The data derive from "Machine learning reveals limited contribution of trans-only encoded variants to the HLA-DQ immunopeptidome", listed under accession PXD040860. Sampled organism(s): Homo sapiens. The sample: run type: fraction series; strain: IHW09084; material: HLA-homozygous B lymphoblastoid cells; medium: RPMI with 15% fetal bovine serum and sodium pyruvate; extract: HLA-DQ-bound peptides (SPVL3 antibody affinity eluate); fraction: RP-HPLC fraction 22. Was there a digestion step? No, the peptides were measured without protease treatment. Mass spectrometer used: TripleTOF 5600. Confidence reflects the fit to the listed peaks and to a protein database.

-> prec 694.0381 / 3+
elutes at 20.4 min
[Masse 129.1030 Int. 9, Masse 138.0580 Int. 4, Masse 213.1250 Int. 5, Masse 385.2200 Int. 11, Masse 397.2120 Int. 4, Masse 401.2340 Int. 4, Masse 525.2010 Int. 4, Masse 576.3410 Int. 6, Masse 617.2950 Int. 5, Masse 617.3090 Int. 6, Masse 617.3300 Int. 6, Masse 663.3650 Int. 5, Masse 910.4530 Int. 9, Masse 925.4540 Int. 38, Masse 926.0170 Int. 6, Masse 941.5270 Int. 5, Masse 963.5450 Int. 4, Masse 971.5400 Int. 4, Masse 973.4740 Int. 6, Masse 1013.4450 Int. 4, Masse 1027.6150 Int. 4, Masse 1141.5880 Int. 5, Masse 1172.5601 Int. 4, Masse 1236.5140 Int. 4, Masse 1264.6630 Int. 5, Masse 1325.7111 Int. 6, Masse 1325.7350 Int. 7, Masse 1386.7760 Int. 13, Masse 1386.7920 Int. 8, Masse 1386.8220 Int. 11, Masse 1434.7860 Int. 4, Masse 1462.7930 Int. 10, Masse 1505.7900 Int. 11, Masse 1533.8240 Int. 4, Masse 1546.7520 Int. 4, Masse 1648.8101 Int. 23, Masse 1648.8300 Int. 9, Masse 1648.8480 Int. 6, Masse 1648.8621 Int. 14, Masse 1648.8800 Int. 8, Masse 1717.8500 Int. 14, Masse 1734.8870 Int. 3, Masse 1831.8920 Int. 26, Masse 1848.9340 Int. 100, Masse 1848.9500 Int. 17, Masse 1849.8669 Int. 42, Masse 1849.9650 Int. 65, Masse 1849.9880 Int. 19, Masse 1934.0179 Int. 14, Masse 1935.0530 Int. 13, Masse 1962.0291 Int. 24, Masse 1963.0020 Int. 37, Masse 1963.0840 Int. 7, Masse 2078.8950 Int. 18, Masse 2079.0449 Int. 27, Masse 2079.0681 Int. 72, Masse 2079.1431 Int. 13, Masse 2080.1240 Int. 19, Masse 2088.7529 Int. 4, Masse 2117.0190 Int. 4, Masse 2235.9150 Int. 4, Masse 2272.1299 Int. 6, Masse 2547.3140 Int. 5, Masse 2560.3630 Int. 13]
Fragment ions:
385.22: b3
941.53: b7
1325.74: b10
663.37: b10^2
1462.79: b11
1533.82: b12
1648.86: b13
1849.97: b15
925.45: b15^2
1963.00: b16
1717.85: b14-H2O
1831.89: b15-H2O
Candidates: {"VERWLKELRDHADSNIV": "confident, 99%"}
Elemental formula: C91H146N28O28
Theoretical neutral mass: 2079.0861 Da
Error: +3.0 ppm
Matched intensity: 27%
Measured neutral mass: 2079.092 Da
Residues whose order the peaks leave open: V1-R3, W4-E7, L8-D10, S14-N15